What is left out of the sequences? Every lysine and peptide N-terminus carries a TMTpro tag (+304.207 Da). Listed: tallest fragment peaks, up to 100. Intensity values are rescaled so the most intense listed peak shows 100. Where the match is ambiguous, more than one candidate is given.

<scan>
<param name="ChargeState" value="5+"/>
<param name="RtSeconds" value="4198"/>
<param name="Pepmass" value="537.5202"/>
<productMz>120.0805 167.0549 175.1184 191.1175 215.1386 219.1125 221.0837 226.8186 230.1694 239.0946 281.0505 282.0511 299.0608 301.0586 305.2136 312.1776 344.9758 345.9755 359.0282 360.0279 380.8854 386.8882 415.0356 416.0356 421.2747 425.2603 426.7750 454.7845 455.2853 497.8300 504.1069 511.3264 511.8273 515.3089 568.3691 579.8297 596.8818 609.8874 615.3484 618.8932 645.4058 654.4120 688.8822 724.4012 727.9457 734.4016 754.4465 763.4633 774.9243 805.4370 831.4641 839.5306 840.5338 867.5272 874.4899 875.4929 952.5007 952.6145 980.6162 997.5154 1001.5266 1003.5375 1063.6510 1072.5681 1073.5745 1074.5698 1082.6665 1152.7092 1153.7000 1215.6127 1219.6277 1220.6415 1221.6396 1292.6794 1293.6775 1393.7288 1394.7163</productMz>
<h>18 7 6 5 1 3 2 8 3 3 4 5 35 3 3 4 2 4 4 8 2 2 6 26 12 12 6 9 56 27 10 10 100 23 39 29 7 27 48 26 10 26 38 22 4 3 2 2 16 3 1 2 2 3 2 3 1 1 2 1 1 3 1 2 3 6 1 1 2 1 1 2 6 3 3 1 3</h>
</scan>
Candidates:
  DKGLLTAFAEGKDIHR - 99%
Modified residues: only the fixed ones
Measured neutral mass: 2682.565 Da
Marked peaks:
- 120.08: imm F
- 175.12: y1
- 191.12: internal AF-CO
- 215.14: internal LT
- 219.11: internal AF
- 305.21: intact tag
- 312.18: y2
- 386.89: y7³⁺
- 425.26: y3
- 426.78: b2²⁺
- 455.29: b3²⁺
- 511.83: b4²⁺
- 515.31: y6²⁺
- 568.37: b5²⁺
- 579.83: y7²⁺
- 609.89: b6-H2O²⁺
- 615.35: y8²⁺
- 618.89: b6²⁺
- 645.41: b7-H2O²⁺
- 654.41: b7²⁺
- 688.88: y9²⁺
- 724.40: y10²⁺
- 727.95: b8²⁺
- 734.40: internal EGKD
- 763.46: b9²⁺
- 774.92: y11²⁺
- 831.46: y12²⁺
- 1063.65: b12-H2O²⁺

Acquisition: Enzyme used for proteolysis: trypsin. The spectra were recorded on Orbitrap Fusion Lumos.